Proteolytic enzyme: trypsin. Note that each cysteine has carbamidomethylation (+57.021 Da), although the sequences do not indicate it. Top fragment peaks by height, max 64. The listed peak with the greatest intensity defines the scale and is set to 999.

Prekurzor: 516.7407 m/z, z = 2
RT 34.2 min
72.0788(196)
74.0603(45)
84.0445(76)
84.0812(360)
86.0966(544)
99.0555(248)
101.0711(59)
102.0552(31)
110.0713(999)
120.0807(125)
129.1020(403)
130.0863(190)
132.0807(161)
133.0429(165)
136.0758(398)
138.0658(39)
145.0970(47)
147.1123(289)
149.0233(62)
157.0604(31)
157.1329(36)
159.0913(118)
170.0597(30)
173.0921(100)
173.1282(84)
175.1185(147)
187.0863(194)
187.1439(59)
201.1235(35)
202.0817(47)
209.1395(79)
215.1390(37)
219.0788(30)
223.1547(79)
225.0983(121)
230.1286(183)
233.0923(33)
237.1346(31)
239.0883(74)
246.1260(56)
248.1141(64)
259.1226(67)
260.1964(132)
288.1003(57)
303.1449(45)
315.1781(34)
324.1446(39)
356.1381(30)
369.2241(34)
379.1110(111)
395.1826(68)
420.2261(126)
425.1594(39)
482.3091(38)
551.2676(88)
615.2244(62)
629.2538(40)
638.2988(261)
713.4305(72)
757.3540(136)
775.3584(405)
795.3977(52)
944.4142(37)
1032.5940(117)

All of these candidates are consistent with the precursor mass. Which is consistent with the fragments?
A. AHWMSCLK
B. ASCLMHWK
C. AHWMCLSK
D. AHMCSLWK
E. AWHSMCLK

Answer: E

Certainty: 0.99
Peak labels: 147.1123: y1, 260.1964: y2, 420.2261: y3, 551.2676: y4, 638.2988: y5, 775.3584: y6, 395.1826: b3, 129.1020: y1-H2O, 130.0863: y1-NH3, 757.3540: y6-H2O, 944.4142: y7-NH3, 230.1286: a2, 219.0788: internal-SM, 225.0983: internal-HS, 324.1446: internal-WH, 356.1381: internal-HSM, 379.1110: internal-SMC, 84.0812: K-NH3 immonium, 86.0966: L/I immonium, 110.0713: H immonium, 133.0429: C(cam) immonium, 159.0913: W immonium